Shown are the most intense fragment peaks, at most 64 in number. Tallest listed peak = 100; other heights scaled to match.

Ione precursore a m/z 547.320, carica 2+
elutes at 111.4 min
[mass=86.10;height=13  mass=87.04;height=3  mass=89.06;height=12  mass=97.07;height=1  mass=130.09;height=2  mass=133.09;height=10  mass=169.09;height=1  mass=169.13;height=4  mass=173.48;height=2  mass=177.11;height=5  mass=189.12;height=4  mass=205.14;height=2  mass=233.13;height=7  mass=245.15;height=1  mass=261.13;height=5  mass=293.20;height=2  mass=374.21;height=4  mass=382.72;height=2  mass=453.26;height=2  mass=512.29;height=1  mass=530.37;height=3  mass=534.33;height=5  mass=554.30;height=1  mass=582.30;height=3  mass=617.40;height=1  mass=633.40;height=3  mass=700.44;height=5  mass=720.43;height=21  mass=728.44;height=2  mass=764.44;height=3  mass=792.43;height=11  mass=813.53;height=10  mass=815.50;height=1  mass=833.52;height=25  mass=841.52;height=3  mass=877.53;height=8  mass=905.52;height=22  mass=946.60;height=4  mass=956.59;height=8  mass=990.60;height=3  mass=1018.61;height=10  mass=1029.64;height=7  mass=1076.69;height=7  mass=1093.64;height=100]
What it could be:
  M[+15.9949]LLSVVFVGL	near certain, 99%
Elemental formula: C52H88N10O13S
Calculated mass: 1092.6253 Da
Share of listed intensity explained: 65%
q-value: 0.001
Residues whose order the peaks leave open: V6-V8, G9-L10
Annotation:
m/z 189.12: y2
m/z 534.33: y5
m/z 633.40: y6
m/z 720.43: y7
m/z 833.52: y8
m/z 946.60: y9
m/z 261.13: b2
m/z 374.21: b3
m/z 905.52: b8
m/z 815.50: y8-18
m/z 841.52: b8-64
m/z 233.13: a2
m/z 877.53: a8
m/z 1093.64: prec
m/z 86.10: immonium L/I

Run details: The sample was prepared from Homo sapiens. Note that the peptides were measured with no protease digestion. Acquisition instrument: Orbitrap Fusion.